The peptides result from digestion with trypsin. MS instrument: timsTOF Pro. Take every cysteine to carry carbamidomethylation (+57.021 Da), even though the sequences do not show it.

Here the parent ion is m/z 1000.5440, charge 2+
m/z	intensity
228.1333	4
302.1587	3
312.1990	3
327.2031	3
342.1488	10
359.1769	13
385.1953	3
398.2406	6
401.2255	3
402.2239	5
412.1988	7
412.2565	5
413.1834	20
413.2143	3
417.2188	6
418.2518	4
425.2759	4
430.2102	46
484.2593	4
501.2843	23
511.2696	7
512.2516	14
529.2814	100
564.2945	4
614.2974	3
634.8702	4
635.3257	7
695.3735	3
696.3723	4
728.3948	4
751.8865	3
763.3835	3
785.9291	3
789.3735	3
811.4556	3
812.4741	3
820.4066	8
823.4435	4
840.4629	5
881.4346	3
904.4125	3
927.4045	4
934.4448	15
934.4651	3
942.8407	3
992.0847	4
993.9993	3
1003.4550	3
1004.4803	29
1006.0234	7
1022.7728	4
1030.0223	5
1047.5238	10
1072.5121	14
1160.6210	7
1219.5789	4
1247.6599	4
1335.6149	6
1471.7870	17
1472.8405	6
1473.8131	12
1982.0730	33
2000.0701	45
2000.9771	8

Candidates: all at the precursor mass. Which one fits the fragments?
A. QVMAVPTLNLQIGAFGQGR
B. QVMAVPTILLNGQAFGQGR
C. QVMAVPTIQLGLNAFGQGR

B = QVMAVPTILLNGQAFGQGR. b and y ions matched: 11 for A, 15 for B and 11 for C.

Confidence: near certain, 99%
Ions assigned: 529.2814 -> b5, 430.2102 -> b4, 2000.0701 -> p, 501.2843 -> a5, 413.1834 -> b4-NH3, 1471.7870 -> y14, 934.4448 -> y9, 512.2516 -> b5-NH3, 359.1769 -> b3, 1047.5238 -> y10, 342.1488 -> b3-NH3, 820.4066 -> y8, 635.3257 -> y6, 412.1988 -> b4-H2O, 511.2696 -> b5-H2O, 1160.6210 -> y11, 417.2188 -> y4, 398.2406 -> internal-LLNG, 840.4629 -> b8, 564.2945 -> y5, 425.2759 -> internal-PTIL, 228.1333 -> b2, 823.4435 -> b8-NH3, 763.3835 -> y7, 413.2143 -> internal-LNGQ, 785.9291 -> y15++